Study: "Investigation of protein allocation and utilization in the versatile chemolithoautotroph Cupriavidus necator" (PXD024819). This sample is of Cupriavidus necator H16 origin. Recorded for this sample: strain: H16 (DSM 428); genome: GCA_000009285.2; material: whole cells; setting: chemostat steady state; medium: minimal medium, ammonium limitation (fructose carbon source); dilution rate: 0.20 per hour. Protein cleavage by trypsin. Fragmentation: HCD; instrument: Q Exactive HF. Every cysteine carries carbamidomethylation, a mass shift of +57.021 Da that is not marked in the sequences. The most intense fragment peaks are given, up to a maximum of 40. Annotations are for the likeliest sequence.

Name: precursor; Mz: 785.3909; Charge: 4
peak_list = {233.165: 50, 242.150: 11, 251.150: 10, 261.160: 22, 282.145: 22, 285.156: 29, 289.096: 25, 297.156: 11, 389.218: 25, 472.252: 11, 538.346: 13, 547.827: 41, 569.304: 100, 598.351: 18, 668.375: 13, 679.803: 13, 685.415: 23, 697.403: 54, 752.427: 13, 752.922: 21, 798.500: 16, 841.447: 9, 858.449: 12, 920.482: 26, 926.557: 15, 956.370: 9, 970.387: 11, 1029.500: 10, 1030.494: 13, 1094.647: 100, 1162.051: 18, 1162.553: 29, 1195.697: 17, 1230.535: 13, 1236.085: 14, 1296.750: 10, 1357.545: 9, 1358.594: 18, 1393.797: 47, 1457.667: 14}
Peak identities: 538.35 [y4], 685.42 [y5], 798.50 [y6], 926.56 [y7], 1094.65 [y9], 547.83 [y9++], 1195.70 [y10], 598.35 [y10++], 1296.75 [y11], 1393.80 [y12], 697.40 [y12++], 841.45 [y14++], 261.16 [b2], 389.22 [b3], 1230.54 [b10], 1358.59 [b11], 679.80 [b11++], 1457.67 [b12], 752.43 [y13-H2O++], 752.92 [y13-NH3++], 233.17 [a2], 242.15 [int. LQ], 251.15 [int. HL], 289.10 [int. CQ], 297.16 [int. PAQ]
Possible identities:
1) FLQLCADHNMQVCQPTTPAQIFHLLR [very strong]
Chemical formula: C138H216N40O38S3; Calculated monoisotopic mass: 3137.5361 Da; Precursor mass error: -0.5 ppm; Measured neutral mass: 3137.534 Da